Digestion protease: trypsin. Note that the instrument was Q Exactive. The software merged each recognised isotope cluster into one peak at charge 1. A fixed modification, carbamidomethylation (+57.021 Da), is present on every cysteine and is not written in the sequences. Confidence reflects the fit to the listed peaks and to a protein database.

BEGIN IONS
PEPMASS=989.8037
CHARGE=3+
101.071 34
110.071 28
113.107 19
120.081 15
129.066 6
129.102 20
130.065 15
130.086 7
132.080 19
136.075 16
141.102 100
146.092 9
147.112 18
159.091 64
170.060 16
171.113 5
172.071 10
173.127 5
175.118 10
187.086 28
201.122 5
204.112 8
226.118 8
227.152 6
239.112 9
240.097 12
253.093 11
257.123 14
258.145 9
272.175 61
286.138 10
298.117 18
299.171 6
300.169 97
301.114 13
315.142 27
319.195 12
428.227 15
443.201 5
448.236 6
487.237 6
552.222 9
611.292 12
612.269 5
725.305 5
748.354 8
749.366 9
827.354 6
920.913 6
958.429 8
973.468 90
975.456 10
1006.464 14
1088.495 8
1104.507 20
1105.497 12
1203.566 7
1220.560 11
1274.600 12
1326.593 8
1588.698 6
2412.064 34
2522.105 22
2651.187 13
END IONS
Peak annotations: y1 +K (147.112) | y3 +TA (319.195) | y4 +E (448.236) | y5 +Y (611.292) | y6 +H (748.354) | y8 +PQ (973.468) | y8²⁺ (487.237) | y9 +M (1104.507) | y10 +V (1203.566) | y11 +A (1274.600) | y15²⁺ (920.913) | b2 +IW (300.169) | b3 +Q (428.227) | y1-H2O (129.102) | y1-NH3 (130.086) | y2-NH3 (201.122) | y23-NH3 (2651.187) | a2 (272.175) | int(AG) (129.066) | int(GL) (171.113) | int(PQ) (226.118) | int(HD) (253.093) | int(QQ) (257.123) | int(QAV) (299.171) | int(WQ) (315.142) | int(WQQ) (443.201) | imm(Q) (101.071) | imm(H) (110.071) | imm(Y) (136.075) | imm(W) (159.091)
Proposed sequence: IWQQGSWAGLHDWQAVMPQHYETAK
Reliability: very strong
Alternatives: none in contention
Formula: C136H191N37O37S | Mass error: -1.0 ppm | Measured neutral mass: 2966.389 Da | Residues the ladder does not order: I1-W2, Q4-L10, H11-Q14, P18-Q19, T23-A24